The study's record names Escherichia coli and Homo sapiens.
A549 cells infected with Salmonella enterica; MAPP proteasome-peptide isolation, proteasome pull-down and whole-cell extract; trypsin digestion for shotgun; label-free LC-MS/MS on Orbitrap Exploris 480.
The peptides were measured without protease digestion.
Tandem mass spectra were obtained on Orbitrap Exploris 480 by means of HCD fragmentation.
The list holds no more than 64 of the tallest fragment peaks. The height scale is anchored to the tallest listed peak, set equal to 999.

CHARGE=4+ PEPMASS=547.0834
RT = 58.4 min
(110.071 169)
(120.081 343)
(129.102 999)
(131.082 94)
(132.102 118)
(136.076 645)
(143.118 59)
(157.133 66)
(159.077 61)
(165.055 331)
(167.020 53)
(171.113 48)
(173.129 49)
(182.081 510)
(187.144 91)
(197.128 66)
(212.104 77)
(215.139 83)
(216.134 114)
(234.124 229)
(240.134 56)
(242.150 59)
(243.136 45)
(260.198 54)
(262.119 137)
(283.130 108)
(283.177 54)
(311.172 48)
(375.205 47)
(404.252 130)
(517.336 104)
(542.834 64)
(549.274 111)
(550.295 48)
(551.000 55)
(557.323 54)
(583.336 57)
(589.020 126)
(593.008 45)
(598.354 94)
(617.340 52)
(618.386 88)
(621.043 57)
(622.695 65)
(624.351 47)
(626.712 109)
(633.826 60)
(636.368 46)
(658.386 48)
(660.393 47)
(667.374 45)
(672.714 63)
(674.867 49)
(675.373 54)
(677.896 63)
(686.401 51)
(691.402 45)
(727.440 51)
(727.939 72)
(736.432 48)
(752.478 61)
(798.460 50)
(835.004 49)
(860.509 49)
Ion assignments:
132.102  y1 +L
260.198  y2 +K
404.252  y4 +GS
517.336  y5 +I
618.386  y6 +T
860.509  y8 +EL
736.432  y13^2
216.134  b2 +SK
727.939  b12^2
835.004  b14^2 +LT
727.440  y13-H2O^2
542.834  prec-NH3^4
Best match: SKKELKELIQKELTIGSKL, 0.90
PTMs: none
Elemental formula: C98H177N25O30
Calculated mass: 2184.3093 Da
Bonds covered: 9 of 18
From protein: Protein S100-A6 (S100A6, P06703)
Residues: 30-48
Neutral mass: 2184.304 Da